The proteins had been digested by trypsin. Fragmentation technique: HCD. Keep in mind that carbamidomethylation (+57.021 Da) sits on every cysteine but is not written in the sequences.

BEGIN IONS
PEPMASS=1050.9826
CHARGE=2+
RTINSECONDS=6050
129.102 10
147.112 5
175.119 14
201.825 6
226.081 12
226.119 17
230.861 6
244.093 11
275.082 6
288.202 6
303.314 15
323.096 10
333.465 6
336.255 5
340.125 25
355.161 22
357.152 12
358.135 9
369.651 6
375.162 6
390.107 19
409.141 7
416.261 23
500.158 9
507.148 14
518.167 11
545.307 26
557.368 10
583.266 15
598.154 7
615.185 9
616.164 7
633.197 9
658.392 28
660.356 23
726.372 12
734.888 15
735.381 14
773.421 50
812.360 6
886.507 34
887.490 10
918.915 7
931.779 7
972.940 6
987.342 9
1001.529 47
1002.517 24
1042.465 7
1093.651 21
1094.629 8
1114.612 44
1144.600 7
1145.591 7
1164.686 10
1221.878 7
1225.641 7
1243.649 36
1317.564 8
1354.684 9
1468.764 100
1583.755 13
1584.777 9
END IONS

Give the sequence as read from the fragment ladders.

The precursor has m/z 1050.9826 and charge 2+, which gives a neutral mass of 2099.951 Da.

y ladder, read from the C-terminal end, beginning with water plus a proton (19.018):
y1 175.119: +156.101 = R
y2 288.202: +113.083 = L/I
y3 416.261: +128.059 = Q
y4 545.307: +129.046 = E
y5 658.392: +113.085 = L/I
y6 773.421: +115.029 = D
y7 886.507: +113.086 = L/I
y8 1001.529: +115.022 = D
y9 1114.612: +113.083 = L/I
y10 1243.649: +129.037 = E
y12 1468.764: +225.115 = a mass that would fit P + Q
MH+ minus the last y ion: 632.19 = an unread stretch

The b series is read from the N-terminus and starts from a proton (1.007):
b2 244.093: +243.086 = a mass that would fit D + Q, or E + N, or G + W
b3 358.135: +114.042 = N
b4 518.167: +160.032 = C(+57.02)
b5 633.197: +115.030 = D
b? 987.342: +354.145 = an unread stretch

These singly charged ions give only part of the sequence: [gap 243.086]NCD[gap 225.115]ELDLDLEQLR. Each L may be isoleucine.

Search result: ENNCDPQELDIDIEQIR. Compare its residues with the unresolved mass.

243.086 Da is EN, whose residues add up to 243.086.
225.115 Da is PQ, whose residues add up to 225.111.
Peptide mass: 2099.943 Da (calculated).

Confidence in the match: secure, 99%
Peak annotations: y12 = 1468.76 | y6 = 773.42 | y8 = 1001.53 | y9 = 1114.61 | y10 = 1243.65 | y7 = 886.51 | y5 = 658.39 | y4 = 545.31 | b3-H2O = 340.13 | y3 = 416.26 | int PQE = 355.16 | int NCD = 390.11 | int PQ = 226.12 | y12^2+ = 734.89 | y1 = 175.12 | b2-H2O = 226.08 | y12-NH3^2+ = 726.37 | b4 = 518.17 | b2 = 244.09 | b4-H2O = 500.16 | b5 = 633.20 | b8 = 987.34 | b5-H2O = 615.19 | b3 = 358.14 | y11-NH3 = 1354.68 | b5-NH3 = 616.16 | precursor-NH3^2+ = 1042.47 | y10-H2O = 1225.64 | y2 = 288.20 | int NC = 275.08